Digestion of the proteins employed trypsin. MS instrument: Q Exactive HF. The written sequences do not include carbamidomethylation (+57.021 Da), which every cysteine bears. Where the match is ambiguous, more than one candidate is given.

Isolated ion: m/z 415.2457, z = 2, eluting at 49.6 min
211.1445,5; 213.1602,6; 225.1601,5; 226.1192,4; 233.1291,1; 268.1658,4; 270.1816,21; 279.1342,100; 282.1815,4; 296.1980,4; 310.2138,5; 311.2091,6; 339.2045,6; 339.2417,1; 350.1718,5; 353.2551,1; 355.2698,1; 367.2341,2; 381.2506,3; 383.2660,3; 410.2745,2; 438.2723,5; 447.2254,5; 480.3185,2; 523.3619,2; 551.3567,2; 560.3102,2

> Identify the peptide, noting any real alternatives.
  GIVLPAPY, probability 0.95

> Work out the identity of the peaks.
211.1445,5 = int LP; 213.1602,6 = int IV; 225.1601,5 = n/a; 226.1192,4 = n/a; 233.1291,1 = n/a; 268.1658,4 = n/a; 270.1816,21 = b_3+; 279.1342,100 = y_2+; 282.1815,4 = int LPA; 296.1980,4 = n/a; 310.2138,5 = int VLP; 311.2091,6 = n/a; 339.2045,6 = n/a; 339.2417,1 = n/a; 350.1718,5 = y_3+; 353.2551,1 = n/a; 355.2698,1 = a_4+; 367.2341,2 = n/a; 381.2506,3 = int VLPA; 383.2660,3 = b_4+; 410.2745,2 = n/a; 438.2723,5 = n/a; 447.2254,5 = y_4+; 480.3185,2 = b_5+; 523.3619,2 = a_6+; 551.3567,2 = b_6+; 560.3102,2 = y_5+

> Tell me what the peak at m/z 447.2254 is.
m/z 447.2254, ion y_4+, the last 4 residues (PAPY), charge 1+.